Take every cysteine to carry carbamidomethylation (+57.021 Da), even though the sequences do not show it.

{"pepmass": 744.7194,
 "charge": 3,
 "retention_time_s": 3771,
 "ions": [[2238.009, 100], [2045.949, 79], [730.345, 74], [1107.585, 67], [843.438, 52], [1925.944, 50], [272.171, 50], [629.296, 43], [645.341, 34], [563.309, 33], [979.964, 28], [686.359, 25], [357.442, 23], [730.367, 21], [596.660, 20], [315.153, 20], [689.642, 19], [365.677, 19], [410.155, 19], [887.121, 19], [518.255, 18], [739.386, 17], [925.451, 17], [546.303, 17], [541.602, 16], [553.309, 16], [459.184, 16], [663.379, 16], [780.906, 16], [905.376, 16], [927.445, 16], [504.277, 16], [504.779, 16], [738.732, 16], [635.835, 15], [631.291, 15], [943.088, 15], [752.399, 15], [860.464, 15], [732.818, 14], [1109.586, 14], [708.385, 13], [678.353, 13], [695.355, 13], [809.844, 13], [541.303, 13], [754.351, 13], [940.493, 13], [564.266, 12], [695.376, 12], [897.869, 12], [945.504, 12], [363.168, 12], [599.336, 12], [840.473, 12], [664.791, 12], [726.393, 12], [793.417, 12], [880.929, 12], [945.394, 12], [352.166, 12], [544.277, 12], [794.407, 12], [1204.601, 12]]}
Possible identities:
* QIVHTFLGQTYTLTQNDPR: probable, 90%
Modifications: none
Formula: C99H154N28O31
Backbone bonds with an ion: 6 of 18
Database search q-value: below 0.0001
Species: Flavobacterium johnsoniae
Explained peaks: 272.171 y2 | 629.296 y5 | 315.153 y5++ | 730.345 y6 | 365.677 y6++ | 843.438 y7 | 726.393 b6 | 563.309 b10++ | 695.355 b12++ | 927.445 y8-NH3 | 708.385 b6-H2O | 504.277 b9-NH3++ | 1107.585 b10-H2O | 635.835 b11-H2O++ | 686.359 b12-H2O++ | 793.417 b14-H2O++ | 459.184 TQND internal | 504.779 b9-NH3++ 13C

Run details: Sample: Flavobacterium johnsoniae. Sample conditions: medium: CYE medium. Peptides were generated by digestion with trypsin. Data were collected on timsTOF Pro.